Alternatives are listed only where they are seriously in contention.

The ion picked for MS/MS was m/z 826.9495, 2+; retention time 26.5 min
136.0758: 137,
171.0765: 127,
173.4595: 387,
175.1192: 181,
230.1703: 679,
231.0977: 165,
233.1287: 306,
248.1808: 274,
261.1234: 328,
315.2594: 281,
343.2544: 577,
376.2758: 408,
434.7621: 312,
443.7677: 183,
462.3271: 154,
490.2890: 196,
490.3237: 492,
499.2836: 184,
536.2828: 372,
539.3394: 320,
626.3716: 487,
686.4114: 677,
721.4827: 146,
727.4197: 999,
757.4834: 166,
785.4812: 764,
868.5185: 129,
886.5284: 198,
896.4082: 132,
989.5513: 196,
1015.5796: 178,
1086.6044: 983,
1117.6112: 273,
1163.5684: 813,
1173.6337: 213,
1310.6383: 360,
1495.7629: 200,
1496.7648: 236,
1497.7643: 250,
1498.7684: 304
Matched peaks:
| m/z | ion |
|---|---|
| 175.1192 | y1+ |
| 536.2828 | y4+ |
| 896.4082 | y8+ |
| 1163.5684 | y11+ |
| 1310.6383 | y12+ |
| 343.2544 | b1+ |
| 490.3237 | b2+ |
| 757.4834 | b5+ |
| 1117.6112 | b9+ |
| 315.2594 | a1+ |
| 462.3271 | a2+ |
| 136.0758 | immonium Y |
| 230.1703 | tag ion |
Candidate peptides:
1) [+229.1629]-LFPAVSSGEPTYR (high, 90%)
Mods: a TMT 6/10/11-plex tag on the N-terminus | Formula: C73[13C]4H118N17[15N]O22 | Theoretical neutral mass: 1651.8773 Da | Error: +4.3 ppm | Explained intensity: 34% | Backbone bonds with an ion: 5 of 12 | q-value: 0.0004 | Protein match: Cilia- and flagella-associated protein 65 (CFAP65, Q6ZU64) | Residues: 784-796 | Measured neutral mass: 1651.884 Da | Residues the ladder does not order: P3-V5, S6-E9, P10-Y12

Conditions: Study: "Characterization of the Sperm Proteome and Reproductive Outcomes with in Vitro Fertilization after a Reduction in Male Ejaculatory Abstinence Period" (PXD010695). Material from Homo sapiens was analysed. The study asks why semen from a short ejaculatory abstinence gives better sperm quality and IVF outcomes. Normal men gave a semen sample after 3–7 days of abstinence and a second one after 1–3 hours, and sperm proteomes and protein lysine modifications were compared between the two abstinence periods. enzyme=trypsin. For these measurements the instrument was Orbitrap Fusion and fragmentation was done by HCD.